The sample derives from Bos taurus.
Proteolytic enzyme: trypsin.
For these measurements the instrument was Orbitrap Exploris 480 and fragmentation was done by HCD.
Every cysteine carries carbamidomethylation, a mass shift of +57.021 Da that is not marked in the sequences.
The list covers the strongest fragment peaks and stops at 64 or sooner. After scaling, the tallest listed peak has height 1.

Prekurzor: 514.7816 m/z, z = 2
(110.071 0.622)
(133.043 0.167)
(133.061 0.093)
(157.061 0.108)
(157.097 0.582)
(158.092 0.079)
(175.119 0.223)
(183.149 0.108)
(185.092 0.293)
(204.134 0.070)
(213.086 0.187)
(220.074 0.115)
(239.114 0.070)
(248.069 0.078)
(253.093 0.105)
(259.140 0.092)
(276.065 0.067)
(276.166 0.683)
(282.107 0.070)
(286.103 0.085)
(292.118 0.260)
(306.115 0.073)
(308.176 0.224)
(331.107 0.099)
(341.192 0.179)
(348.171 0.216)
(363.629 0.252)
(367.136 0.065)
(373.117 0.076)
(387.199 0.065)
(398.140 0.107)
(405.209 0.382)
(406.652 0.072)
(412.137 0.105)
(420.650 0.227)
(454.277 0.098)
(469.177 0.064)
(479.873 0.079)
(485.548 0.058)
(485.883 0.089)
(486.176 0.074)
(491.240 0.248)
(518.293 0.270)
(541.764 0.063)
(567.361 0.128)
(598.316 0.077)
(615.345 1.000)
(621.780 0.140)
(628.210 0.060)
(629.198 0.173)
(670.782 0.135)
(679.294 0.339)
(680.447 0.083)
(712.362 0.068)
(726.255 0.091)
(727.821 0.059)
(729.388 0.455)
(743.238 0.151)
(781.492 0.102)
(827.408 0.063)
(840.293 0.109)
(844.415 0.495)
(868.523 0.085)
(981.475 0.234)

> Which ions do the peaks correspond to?
110.071  imm H
133.043  a1+
204.134  y2+
220.074  a2+
248.069  b2+
331.107  b3-H2O+
341.192  y3+
454.277  y4+
567.361  y5+
680.447  y6+
781.492  y7+
868.523  y8+

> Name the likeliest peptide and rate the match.
CSTILLHGK - confident, 99%
Probable co-eluting peptide: SPDCTHDNPLETR [z=3] - y1+ 175.119, b2+ 185.092, y2+ 276.166, y3+ 405.209, y4+ 518.293, y5+ 615.345, y6+ 729.388, y7+ 844.415, y8+ 981.475